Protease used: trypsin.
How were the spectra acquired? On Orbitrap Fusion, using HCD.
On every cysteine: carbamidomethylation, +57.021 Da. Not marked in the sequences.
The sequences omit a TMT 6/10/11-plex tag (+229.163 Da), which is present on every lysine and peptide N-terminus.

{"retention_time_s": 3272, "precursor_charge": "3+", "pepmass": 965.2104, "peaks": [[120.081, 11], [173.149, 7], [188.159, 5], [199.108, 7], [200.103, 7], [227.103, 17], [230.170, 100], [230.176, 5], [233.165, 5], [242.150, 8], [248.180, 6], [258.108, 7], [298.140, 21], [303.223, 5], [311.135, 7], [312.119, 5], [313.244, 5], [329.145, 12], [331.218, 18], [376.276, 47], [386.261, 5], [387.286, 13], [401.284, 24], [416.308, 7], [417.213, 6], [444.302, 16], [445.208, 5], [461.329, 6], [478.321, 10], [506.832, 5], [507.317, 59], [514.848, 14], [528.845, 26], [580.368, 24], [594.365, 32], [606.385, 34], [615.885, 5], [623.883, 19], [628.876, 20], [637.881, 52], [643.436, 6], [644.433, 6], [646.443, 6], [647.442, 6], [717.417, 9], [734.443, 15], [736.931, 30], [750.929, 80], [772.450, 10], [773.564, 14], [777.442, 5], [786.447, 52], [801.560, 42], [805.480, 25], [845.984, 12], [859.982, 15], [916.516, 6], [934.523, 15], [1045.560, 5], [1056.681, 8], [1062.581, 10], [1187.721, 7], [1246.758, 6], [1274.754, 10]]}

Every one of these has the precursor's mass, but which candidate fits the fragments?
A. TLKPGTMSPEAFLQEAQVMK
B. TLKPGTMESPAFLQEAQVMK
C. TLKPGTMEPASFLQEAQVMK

Answer: A
Number of matched b and y ions: 22 for A, 20 for B and 19 for C.

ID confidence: confident
Peaks accounted for: imm F (120.081) | internal-PE-CO (199.108) | internal-AQ (200.103) | internal-PE (227.103) | cleaved tag (230.170) | internal-LQ (242.150) | internal-QE (258.108) | internal-PEA (298.140) | a1+ (303.223) | internal-QEA-H2O (311.135) | internal-QEA (329.145) | b1+ (331.218) | y1+ (376.276) | b3++ (401.284) | a2+ (416.308) | b2+ (444.302) | internal-PEAF (445.208) | b5++ (478.321) | y2+ (507.317) | b6++ (528.845) | b7++ (594.365) | y3+ (606.385) | b8-H2O++ (628.876) | b8++ (637.881) | y4-NH3+ (717.417) | y4+ (734.443) | b10++ (750.929) | a3+ (773.564) | b11-H2O++ (777.442) | b11++ (786.447) | b3+ (801.560) | y5+ (805.480) | b12++ (859.982) | b13++ (916.516) | y6+ (934.523) | y7-NH3+ (1045.560) | b6+ (1056.681) | y7+ (1062.581) | b7+ (1187.721) | a8+ (1246.758) | b8+ (1274.754)